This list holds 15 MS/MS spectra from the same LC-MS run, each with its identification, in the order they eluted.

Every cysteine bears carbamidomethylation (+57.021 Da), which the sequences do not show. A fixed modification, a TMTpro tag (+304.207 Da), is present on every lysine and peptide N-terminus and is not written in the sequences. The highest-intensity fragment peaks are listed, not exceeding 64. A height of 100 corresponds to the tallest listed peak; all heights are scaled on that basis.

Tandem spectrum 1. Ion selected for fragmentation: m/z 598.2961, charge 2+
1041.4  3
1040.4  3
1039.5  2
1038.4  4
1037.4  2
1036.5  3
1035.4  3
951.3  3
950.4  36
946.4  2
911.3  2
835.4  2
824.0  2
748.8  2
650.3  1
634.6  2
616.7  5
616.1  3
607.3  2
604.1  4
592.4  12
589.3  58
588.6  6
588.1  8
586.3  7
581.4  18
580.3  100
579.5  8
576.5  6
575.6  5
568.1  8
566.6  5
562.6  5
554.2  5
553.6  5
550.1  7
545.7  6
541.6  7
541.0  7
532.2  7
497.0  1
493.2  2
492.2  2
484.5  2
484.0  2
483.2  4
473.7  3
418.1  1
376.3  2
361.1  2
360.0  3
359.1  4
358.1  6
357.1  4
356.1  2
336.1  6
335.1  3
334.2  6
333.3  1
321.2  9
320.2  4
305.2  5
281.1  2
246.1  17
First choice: ATDNEDAR (0.95)
Precursor mass error: -2.1 ppm
Bonds covered: 3 of 7
Measured neutral mass: 1194.578 Da
Annotated peaks: 246.1 (y2), 586.3 (y5-H2O), 589.3 (precursor-H2O 2+), 592.4 (b3), 604.1 (y5), 835.4 (b5), 950.4 (b6), 951.3 (b6 13C)

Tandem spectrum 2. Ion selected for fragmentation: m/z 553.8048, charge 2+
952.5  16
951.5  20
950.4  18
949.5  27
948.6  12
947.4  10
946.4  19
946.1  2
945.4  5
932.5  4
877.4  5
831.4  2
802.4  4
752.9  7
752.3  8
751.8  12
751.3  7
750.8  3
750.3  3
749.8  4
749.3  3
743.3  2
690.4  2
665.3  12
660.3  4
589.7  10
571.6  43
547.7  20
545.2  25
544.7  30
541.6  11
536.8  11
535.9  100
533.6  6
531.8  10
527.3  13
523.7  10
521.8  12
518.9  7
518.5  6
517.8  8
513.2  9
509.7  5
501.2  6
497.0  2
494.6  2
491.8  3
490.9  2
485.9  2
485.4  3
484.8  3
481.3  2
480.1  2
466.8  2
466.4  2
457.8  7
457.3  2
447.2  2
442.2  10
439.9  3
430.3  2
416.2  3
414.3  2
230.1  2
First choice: HAFGNTR (0.90)
Precursor mass error: -0.3 ppm
Bonds covered: 5 of 6
Measured neutral mass: 1105.595 Da
Annotated peaks: 442.2 (b1), 447.2 (y4), 485.4 (a2), 513.2 (b2), 544.7 (precursor-H2O 2+), 660.3 (b3), 665.3 (y6), 831.4 (b5), 932.5 (b6)

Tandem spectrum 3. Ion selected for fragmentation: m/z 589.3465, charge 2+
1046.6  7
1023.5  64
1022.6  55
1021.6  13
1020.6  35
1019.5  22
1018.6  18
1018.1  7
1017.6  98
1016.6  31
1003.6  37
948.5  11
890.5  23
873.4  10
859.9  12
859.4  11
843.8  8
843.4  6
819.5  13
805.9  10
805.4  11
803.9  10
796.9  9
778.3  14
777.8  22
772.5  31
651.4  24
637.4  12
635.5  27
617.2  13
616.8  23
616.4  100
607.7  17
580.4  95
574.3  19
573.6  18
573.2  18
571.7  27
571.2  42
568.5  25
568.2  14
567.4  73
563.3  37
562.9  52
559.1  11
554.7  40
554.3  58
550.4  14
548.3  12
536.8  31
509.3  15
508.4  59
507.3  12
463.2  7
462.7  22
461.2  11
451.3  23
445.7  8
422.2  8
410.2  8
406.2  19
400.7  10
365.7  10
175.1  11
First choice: TGSTPAAIR (0.90)
Precursor mass error: -0.2 ppm
Bonds covered: 7 of 8
Measured neutral mass: 1176.678 Da
Annotated peaks: 175.1 (y1), 406.2 (b1), 463.2 (b2), 550.4 (b3), 580.4 (precursor-H2O 2+), 651.4 (b4), 772.5 (y8), 819.5 (b6), 890.5 (b7), 1003.6 (b8)

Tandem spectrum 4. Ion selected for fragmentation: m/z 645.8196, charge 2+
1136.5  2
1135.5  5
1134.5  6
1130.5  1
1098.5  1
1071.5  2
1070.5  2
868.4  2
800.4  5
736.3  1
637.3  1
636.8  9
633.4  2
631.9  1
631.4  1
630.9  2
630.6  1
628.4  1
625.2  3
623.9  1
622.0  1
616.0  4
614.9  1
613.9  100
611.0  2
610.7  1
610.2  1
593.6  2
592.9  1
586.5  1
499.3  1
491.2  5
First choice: ADFTEM(+15.99)TR (0.90)
Precursor mass error: +0.0 ppm
Bonds covered: 2 of 7
Measured neutral mass: 1289.625 Da
Annotated peaks: 491.2 (b2), 636.8 (precursor-H2O 2+), 800.4 (y6), 868.4 (b5)

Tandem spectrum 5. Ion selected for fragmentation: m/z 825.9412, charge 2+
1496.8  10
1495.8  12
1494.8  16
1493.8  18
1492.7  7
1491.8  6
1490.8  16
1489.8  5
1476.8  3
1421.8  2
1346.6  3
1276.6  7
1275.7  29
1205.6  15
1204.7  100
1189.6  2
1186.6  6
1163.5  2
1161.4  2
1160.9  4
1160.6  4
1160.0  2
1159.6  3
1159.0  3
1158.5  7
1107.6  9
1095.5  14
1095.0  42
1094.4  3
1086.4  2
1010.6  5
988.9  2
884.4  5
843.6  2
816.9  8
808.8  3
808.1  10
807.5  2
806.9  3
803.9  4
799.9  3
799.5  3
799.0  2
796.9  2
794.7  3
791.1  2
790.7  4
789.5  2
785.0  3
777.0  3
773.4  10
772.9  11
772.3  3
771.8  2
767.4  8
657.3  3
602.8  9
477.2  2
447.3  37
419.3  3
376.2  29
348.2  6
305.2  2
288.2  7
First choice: AAPPGGESFATVSR (0.99)
Precursor mass error: -1.2 ppm
Bonds covered: 8 of 13
Measured neutral mass: 1649.868 Da
Annotated peaks: 348.2 (a1), 376.2 (b1), 419.3 (a2), 447.3 (b2), 477.2 (y9 2+), 602.8 (y12 2+), 767.4 (y7), 816.9 (precursor-H2O 2+), 884.4 (b7), 1010.6 (y10), 1107.6 (y11), 1186.6 (y12-H2O), 1189.6 (b10), 1204.7 (y12), 1205.6 (y12 13C), 1275.7 (y13), 1276.6 (y13 13C), 1476.8 (b13)

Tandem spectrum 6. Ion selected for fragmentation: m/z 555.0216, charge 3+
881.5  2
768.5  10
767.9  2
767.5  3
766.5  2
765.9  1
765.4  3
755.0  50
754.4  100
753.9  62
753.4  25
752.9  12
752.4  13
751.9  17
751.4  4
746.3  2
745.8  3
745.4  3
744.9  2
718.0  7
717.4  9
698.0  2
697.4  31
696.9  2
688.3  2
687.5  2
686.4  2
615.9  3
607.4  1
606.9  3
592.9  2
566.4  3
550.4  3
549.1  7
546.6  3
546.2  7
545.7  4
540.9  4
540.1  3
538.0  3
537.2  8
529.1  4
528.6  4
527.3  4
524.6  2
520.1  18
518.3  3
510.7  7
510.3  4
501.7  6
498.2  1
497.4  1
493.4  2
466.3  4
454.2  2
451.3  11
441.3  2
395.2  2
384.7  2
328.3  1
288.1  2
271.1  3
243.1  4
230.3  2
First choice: GGRPLLSQVK (0.90)
Precursor mass error: -0.5 ppm
Bonds covered: 2 of 9
Measured neutral mass: 1662.043 Da
Annotated peaks: 451.3 (y1), 606.9 (b9 2+), 765.4 (y4), 768.5 (b5-NH3)

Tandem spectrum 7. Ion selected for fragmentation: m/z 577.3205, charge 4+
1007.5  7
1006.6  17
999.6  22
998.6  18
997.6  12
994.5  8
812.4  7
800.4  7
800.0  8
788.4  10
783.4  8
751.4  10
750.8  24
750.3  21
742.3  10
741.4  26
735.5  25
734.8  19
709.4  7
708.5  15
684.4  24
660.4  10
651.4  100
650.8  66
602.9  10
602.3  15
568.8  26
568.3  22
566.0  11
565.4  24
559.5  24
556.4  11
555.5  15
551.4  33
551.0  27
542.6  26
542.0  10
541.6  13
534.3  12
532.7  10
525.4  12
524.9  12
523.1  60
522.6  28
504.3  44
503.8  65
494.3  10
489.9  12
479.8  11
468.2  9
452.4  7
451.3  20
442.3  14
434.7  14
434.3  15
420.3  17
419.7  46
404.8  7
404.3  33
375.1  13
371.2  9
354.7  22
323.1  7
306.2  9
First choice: HLEGPPAPPPSDVPHVLSR (0.99)
Precursor mass error: +1.1 ppm
Bonds covered: 11 of 18
Measured neutral mass: 2305.253 Da
Annotated peaks: 371.2 (b4 2+), 375.1 (y3), 404.3 (y7 2+), 419.7 (b5 2+), 442.3 (b1), 468.2 (b6 2+), 503.8 (b7 2+), 523.1 (y15 3+), 555.5 (b2), 602.3 (y11 2+), 650.8 (y12 2+), 684.4 (b3), 708.5 (y6), 709.4 (y6 13C), 734.8 (y14 2+), 741.4 (b4), 742.3 (b4 13C), 750.3 (b12 2+), 783.4 (y15 2+), 800.0 (b13 2+), 812.4 (y16 2+), 1006.6 (b7), 1007.5 (b7 13C)

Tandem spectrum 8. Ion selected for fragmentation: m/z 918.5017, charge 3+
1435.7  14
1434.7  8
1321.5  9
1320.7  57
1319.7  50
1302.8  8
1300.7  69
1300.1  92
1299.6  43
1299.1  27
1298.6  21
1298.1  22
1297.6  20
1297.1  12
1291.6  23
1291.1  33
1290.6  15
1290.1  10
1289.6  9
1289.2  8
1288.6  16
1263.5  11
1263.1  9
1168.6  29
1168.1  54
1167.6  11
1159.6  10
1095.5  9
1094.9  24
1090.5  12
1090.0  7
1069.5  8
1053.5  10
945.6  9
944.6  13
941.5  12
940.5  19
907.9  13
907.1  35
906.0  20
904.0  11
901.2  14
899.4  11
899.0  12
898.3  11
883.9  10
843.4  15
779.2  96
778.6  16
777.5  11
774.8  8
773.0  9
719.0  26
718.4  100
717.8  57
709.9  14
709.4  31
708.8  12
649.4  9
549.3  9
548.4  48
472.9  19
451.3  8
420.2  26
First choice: DRRPDVIYDLHEYGATPK (0.99)
Precursor mass error: +1.4 ppm
Bonds covered: 9 of 17
Measured neutral mass: 2752.483 Da
Annotated peaks: 420.2 (b1), 451.3 (y1), 548.4 (y2), 549.3 (y2 13C), 649.4 (y3), 708.8 (b9-H2O 2+ or y10-H2O 2+), 717.8 (y10 2+ or b9 2+), 777.5 (y5), 940.5 (y6), 941.5 (y6 13C), 944.6 (b5), 945.6 (b5 13C), 1053.5 (b15 2+), 1069.5 (y7), 1090.0 (y16 2+), 1168.1 (y17 2+), 1319.7 (y9 or b8)

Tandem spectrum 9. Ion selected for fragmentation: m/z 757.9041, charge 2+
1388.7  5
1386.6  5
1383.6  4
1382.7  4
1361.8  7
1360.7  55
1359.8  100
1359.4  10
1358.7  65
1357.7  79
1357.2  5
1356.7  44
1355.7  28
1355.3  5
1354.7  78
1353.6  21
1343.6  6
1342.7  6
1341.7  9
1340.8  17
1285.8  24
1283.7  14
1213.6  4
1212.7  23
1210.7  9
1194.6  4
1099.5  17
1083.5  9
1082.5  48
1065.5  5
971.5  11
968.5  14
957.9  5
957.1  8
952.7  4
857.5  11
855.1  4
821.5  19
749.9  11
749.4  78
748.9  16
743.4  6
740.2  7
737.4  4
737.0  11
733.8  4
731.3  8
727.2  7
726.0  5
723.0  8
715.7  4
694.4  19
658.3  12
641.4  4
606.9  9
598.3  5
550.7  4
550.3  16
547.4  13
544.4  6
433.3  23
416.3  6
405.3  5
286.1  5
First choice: QNFYNQLAGR (0.99)
Precursor mass error: -1.7 ppm
Bonds covered: 9 of 9
Measured neutral mass: 1513.794 Da
Annotated peaks: 286.1 (y3-NH3), 405.3 (a1), 416.3 (y4), 433.3 (b1), 544.4 (y5), 547.4 (b2), 641.4 (y6-NH3), 658.3 (y6), 694.4 (b3), 749.4 (precursor-H2O 2+), 821.5 (y7), 857.5 (b4), 968.5 (y8), 971.5 (b5), 1065.5 (y9-NH3), 1082.5 (y9), 1083.5 (y9 13C), 1099.5 (b6), 1194.6 (b7-H2O), 1212.7 (b7), 1213.6 (b7 13C), 1283.7 (b8), 1340.8 (b9), 1341.7 (b9 13C)

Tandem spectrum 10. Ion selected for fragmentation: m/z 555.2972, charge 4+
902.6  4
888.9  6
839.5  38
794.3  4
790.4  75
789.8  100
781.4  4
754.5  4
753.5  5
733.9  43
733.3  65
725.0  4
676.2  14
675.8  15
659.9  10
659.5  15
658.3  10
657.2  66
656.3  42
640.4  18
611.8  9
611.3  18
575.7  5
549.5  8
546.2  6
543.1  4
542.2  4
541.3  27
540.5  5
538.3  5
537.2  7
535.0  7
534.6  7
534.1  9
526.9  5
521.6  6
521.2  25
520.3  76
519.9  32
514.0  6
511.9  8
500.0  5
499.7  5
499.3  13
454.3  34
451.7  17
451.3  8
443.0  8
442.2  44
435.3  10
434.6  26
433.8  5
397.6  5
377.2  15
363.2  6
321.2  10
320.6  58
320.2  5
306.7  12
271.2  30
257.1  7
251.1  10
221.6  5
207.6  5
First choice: HVVIDEAQDLHPAQWR (0.99)
Precursor mass error: -0.8 ppm
Bonds covered: 11 of 15
Measured neutral mass: 2217.160 Da
Annotated peaks: 271.2 (b2 2+), 320.6 (b3 2+), 377.2 (b4 2+), 434.6 (b5 2+), 442.2 (b1), 443.0 (b1 13C), 454.3 (y7 2+), 499.3 (b6 2+), 511.9 (y8 2+), 541.3 (b2), 575.7 (y9 2+), 611.3 (y10 2+), 640.4 (b3), 656.3 (b9 2+), 657.2 (y5), 658.3 (y5 13C), 675.8 (y11 2+), 733.3 (y12 2+), 753.5 (b4), 789.8 (y13 2+), 794.3 (y6), 839.5 (y14 2+), 888.9 (y15 2+)

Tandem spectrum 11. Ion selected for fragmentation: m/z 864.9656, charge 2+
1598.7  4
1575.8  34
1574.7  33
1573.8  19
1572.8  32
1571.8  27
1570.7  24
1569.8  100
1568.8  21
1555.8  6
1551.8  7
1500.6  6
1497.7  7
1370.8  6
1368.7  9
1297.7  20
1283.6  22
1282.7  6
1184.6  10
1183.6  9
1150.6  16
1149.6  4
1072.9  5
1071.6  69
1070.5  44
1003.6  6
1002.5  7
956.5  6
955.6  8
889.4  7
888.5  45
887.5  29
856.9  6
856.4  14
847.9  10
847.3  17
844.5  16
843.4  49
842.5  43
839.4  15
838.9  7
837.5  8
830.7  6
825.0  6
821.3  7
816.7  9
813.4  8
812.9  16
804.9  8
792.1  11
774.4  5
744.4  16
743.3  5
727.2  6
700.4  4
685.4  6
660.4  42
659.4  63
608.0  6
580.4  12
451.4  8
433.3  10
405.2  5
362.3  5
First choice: GAFFDLDLVSGQR (0.99)
Precursor mass error: -0.0 ppm
Bonds covered: 9 of 12
Measured neutral mass: 1727.917 Da
Annotated peaks: 362.3 (b1), 405.2 (a2), 433.3 (b2), 580.4 (b3), 659.4 (y6), 727.2 (b4), 774.4 (y7), 842.5 (b5), 887.5 (y8), 955.6 (b6), 956.5 (b6 13C), 1002.5 (y9), 1070.5 (b7), 1149.6 (y10), 1183.6 (b8), 1282.7 (b9)

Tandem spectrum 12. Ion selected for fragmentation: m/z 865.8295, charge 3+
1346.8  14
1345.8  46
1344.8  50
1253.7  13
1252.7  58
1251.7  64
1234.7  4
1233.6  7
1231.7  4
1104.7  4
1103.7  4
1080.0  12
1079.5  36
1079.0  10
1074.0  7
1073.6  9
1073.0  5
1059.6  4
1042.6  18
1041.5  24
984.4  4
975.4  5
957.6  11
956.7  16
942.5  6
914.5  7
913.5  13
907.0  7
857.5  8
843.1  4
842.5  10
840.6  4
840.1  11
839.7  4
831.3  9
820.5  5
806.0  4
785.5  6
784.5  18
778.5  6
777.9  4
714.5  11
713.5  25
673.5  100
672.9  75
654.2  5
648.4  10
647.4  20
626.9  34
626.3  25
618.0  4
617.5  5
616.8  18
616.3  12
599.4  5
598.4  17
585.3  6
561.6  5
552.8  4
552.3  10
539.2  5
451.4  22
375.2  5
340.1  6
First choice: LGATPIVM(+15.99)QLPIGAEADFK (0.99)
Precursor mass error: +1.1 ppm
Bonds covered: 13 of 18
Measured neutral mass: 2594.467 Da
Annotated peaks: 451.4 (y1), 552.3 (b8 2+), 598.4 (y2), 599.4 (y2 13C), 616.8 (b9 2+), 626.3 (y9 2+), 647.4 (b4), 648.4 (b4 13C), 672.9 (b10 2+), 713.5 (y3), 714.5 (y3 13C), 777.9 (b12 2+), 784.5 (y4), 785.5 (y4 13C), 820.5 (y12 2+), 839.7 (b6-H2O), 857.5 (b6), 913.5 (y5), 914.5 (y5 13C), 956.7 (b7), 957.6 (b7 13C), 984.4 (y6), 1041.5 (y7), 1042.6 (y7 13C), 1073.0 (b18 2+), 1103.7 (b8), 1231.7 (b9), 1251.7 (y9), 1252.7 (y9 13C), 1344.8 (b10), 1345.8 (b10 13C)

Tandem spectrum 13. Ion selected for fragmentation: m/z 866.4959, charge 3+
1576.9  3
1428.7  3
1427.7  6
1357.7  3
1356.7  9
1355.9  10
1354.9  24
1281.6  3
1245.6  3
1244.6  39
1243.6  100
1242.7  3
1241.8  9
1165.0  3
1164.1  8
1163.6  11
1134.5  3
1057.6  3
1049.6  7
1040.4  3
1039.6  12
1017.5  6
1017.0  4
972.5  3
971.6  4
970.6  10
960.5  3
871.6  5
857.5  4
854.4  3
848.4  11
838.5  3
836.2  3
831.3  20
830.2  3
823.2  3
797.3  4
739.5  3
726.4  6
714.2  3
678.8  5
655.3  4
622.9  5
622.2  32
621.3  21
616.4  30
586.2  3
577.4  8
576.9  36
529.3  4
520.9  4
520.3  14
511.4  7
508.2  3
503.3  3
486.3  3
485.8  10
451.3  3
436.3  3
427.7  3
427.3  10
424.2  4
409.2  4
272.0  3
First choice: VVLPTGVSIALPEGYAAFVHPR (0.99)
Precursor mass error: -1.7 ppm
Bonds covered: 16 of 21
Measured neutral mass: 2596.466 Da
Annotated peaks: 272.0 (y2), 409.2 (y3), 485.8 (b7 2+), 503.3 (b2), 508.2 (y4), 616.4 (b3), 621.3 (b10 2+), 622.2 (y11 2+), 655.3 (y5), 678.8 (y12 2+), 726.4 (y6), 797.3 (y7), 871.6 (b6), 960.5 (y8), 970.6 (b7), 971.6 (b7 13C), 1017.5 (y9), 1039.6 (b8-H2O), 1040.4 (b8-H2O 13C), 1057.6 (b8), 1163.6 (b20 2+), 1241.8 (b10), 1242.7 (b10 13C), 1243.6 (y11), 1244.6 (y11 13C), 1354.9 (b11), 1355.9 (b11 13C), 1427.7 (y13), 1428.7 (y13 13C)

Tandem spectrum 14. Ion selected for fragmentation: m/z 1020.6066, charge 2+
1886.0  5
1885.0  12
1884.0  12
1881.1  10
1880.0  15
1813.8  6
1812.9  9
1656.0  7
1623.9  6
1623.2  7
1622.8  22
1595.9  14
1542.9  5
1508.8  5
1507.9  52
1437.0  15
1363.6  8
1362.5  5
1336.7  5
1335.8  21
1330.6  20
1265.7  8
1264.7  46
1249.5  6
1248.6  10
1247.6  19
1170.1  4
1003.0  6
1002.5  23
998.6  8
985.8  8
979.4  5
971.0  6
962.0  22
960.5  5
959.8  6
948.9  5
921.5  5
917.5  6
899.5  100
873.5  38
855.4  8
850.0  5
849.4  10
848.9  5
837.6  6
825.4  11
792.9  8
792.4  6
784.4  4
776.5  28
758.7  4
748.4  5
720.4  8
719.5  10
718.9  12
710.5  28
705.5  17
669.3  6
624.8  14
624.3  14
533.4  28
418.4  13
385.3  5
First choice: IDATAPATGLDVLLPLR (0.99)
Precursor mass error: +1.7 ppm
Bonds covered: 10 of 16
Measured neutral mass: 2039.199 Da
Annotated peaks: 385.3 (y3), 418.4 (b1), 533.4 (b2), 705.5 (b4), 710.5 (y6), 718.9 (y14 2+), 748.4 (a5), 776.5 (b5), 825.4 (y7), 855.4 (b6-H2O), 873.5 (b6), 921.5 (y8-NH3), 1247.6 (y12-NH3), 1248.6 (y12-NH3 13C), 1264.7 (y12), 1265.7 (y12 13C), 1330.6 (b11), 1335.8 (y13), 1336.7 (y13 13C), 1437.0 (y14), 1507.9 (y15), 1508.8 (y15 13C), 1542.9 (b13), 1622.8 (y16), 1656.0 (b14)

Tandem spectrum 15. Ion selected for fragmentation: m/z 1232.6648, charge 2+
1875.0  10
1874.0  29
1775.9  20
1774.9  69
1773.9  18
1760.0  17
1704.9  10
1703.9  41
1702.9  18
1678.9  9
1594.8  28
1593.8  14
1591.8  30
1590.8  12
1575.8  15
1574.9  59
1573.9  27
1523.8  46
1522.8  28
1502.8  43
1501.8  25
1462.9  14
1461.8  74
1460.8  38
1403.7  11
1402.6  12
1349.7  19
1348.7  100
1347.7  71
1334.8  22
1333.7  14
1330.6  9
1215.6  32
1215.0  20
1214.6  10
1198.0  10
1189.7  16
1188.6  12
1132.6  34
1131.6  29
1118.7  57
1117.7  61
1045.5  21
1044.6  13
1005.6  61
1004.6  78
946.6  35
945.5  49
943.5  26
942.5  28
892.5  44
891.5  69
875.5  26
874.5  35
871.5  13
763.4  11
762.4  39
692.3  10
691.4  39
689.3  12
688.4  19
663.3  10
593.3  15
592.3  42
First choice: ASEVAELIDTSVASVNSALQR (0.99)
Precursor mass error: +0.4 ppm
Bonds covered: 12 of 20
Measured neutral mass: 2463.315 Da
Annotated peaks: 592.3 (b3), 593.3 (b3 13C), 663.3 (a4), 688.4 (y6), 691.4 (b4), 692.3 (b4 13C), 762.4 (b5), 763.4 (b5 13C), 874.5 (y8), 891.5 (b6), 892.5 (b6 13C), 945.5 (y9), 946.6 (y9 13C), 1004.6 (b7), 1005.6 (b7 13C), 1044.6 (y10), 1045.5 (y20 2+), 1117.7 (b8), 1131.6 (y11), 1214.6 (b9-H2O or y12-H2O), 1330.6 (y13-NH3), 1333.7 (b10), 1347.7 (y13), 1460.8 (y14), 1501.8 (b12-H2O), 1573.9 (y15), 1590.8 (b13), 1702.9 (y16), 1773.9 (y17), 1874.0 (b16-NH3), 1875.0 (b16-NH3 13C)

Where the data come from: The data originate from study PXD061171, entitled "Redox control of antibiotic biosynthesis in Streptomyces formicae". The sample analysed here came from Streptomyces formicae. The sample: material: whole-cell biomass; medium: SFM agar; time: 5 days growth. The sample was digested using trypsin. Acquisition details: instrument Orbitrap Eclipse, fragmentation CID. Fragment tolerance: 0.5 m/z.